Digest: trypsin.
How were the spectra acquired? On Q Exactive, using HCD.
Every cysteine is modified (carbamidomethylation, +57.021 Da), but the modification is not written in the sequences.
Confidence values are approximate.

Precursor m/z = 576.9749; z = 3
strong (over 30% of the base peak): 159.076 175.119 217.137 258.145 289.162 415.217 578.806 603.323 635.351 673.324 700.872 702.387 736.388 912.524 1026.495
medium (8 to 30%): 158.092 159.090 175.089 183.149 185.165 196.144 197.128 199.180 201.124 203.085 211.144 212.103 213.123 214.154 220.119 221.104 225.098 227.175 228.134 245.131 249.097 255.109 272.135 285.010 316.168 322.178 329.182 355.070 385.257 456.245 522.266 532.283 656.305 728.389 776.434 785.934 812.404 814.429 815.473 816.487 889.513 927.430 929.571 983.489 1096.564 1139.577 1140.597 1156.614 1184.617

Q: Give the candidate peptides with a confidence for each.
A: TGVAMIIVDRPTGENR, probability 99%

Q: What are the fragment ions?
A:
158.092 → y1-NH3
159.076 → b2
175.089 → int(AM-CO)
175.119 → y1
199.180 → int(II-CO)
203.085 → int(AM)
217.137 → int(MI-CO)
227.175 → int(II)
228.134 → int(GVA)
245.131 → int(MI)
258.145 → b3
272.135 → y2-NH3
289.162 → y2
316.168 → int(AMI)
329.182 → b4
415.217 → y7²⁺
522.266 → y9²⁺
578.806 → y10²⁺
635.351 → y11²⁺
656.305 → y6-NH3
673.324 → y6
700.872 → y12²⁺
736.388 → y13²⁺
812.404 → y7-NH3
814.429 → y15²⁺
927.430 → y8-NH3
1026.495 → y9-NH3
1139.577 → y10-NH3
1156.614 → y10

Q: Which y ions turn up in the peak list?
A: y1, y2, y6, y7, y9, y10, y11, y12, y13 and y15.

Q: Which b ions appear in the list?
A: b2, b3 and b4.

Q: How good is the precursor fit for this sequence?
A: The mass error is +2.3 ppm, as the calculated m/z is 576.9736.

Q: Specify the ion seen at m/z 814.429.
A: The peak at m/z 814.429 is the ion y15²⁺, which here means the last 15 residues (GVAMIIVDRPTGENR), charge 2+.